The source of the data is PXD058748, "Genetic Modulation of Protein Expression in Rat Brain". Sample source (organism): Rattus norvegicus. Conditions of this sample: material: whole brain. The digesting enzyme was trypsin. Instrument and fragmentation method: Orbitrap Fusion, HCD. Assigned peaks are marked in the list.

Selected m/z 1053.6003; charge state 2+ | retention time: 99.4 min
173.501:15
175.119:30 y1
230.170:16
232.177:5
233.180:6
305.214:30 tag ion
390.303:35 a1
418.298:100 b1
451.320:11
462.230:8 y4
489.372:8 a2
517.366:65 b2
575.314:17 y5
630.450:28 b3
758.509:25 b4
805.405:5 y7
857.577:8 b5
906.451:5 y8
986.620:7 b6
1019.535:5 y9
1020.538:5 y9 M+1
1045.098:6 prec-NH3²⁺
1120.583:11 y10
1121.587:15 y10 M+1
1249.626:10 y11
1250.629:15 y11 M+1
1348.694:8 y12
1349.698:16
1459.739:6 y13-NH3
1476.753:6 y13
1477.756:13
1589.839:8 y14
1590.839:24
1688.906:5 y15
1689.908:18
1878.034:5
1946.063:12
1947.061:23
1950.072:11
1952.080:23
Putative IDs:
* [TMTpro]-LVLQVETLTTELSAER, probability 99%
Modifications: a TMTpro tag on the N-terminus
Formula: C86[13C]7H161N21[15N]2O31
Calculated mass: 2105.1904 Da
Error: -2.1 ppm
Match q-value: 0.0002
Protein: Myosin heavy chain 14 (Myh14, A0A8I6A9A3)